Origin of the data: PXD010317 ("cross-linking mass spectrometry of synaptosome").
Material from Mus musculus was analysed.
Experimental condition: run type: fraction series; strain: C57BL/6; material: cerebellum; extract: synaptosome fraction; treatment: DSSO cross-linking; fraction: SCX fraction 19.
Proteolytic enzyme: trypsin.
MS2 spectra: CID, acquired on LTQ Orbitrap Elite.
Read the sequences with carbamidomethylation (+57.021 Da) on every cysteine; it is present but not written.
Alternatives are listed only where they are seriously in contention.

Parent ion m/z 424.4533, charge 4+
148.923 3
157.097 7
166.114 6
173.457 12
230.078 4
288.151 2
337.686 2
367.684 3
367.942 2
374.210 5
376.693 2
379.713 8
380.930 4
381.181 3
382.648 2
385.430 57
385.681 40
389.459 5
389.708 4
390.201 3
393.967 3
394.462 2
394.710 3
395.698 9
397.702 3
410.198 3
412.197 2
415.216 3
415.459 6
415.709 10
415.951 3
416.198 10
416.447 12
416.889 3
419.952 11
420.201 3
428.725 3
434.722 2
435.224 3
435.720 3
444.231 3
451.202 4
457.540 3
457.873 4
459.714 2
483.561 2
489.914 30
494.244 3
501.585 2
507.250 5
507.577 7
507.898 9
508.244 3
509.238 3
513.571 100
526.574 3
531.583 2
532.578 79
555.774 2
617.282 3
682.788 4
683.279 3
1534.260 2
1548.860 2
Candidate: VGPAHSEAENGAEDRR (fairly high, 85%)
Calculated monoisotopic mass: 1693.7768 Da; Share of listed intensity explained: 59%; Source protein: GRAM domain-containing protein (Gramd2b, Q9D318); Protein positions: 106-121; Protein's organism: Mus musculus; Precursor neutral mass: 1693.784 Da
Ions assigned: 157.097 b2, 166.114 y2^2, 288.151 y4^2, 385.430 y14^4, 385.681 y14^4+i, 419.952 prec-H2O^4, 420.201 prec-NH3^4, 444.231 b5-H2O, 457.540 y12^3, 457.873 y12^3+i, 509.238 y9^2, 513.571 y14^3, 532.578 y15^3, 617.282 y11^2, 682.788 b14^2